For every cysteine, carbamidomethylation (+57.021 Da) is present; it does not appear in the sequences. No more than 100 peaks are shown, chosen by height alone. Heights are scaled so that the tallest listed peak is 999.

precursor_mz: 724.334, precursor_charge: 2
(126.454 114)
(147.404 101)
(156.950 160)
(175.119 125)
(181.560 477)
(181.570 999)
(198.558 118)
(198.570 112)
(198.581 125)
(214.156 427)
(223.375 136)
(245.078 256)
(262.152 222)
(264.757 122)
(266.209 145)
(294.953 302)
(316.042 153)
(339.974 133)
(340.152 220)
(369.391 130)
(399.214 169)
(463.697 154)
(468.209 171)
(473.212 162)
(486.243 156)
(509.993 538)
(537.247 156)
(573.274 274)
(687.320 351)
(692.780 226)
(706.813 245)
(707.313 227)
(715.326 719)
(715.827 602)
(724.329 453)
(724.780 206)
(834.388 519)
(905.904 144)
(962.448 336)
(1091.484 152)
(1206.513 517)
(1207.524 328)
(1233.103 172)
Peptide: QLDEQFNSSHSR [high, 99%]
Modifications: none
Calculated monoisotopic mass: 1446.6488 Da
Matched intensity: 55%
Bonds covered: 10 of 11
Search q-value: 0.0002
Protein match: Ubiquitin-binding protein CUE5 (CUE5, Q08412)
Protein's organism: Saccharomyces cerevisiae
Observed mass: 1446.653 Da
Order not shown by the fragments: Q1-L2
Marked peaks: 175.119: y1 +R, 262.152: y2 +S, 399.214: y3 +H, 486.243: y4 +S, 573.274: y5 +S, 687.320: y6 +N, 834.388: y7 +F, 962.448: y8 +Q, 1091.484: y9 +E, 1206.513: y10 +D, 473.212: y8-NH3++, 537.247: y9-H2O++, 340.152: b3-NH3, 468.209: b4-H2O, 214.156: a2, 715.326: precursor-H2O++, 724.329: precursor++, 245.078: internal-DE, 715.827: precursor-H2O++ 13C, 1207.524: y10 13C

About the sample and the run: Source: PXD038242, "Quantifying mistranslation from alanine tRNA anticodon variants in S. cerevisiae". The origin of the sample is Saccharomyces cerevisiae. Sample conditions: material: cells; medium: medium lacking leucine and uracil. Digestion was done with trypsin. Mass spectrometer: Orbitrap Eclipse. Fragmentation method: HCD.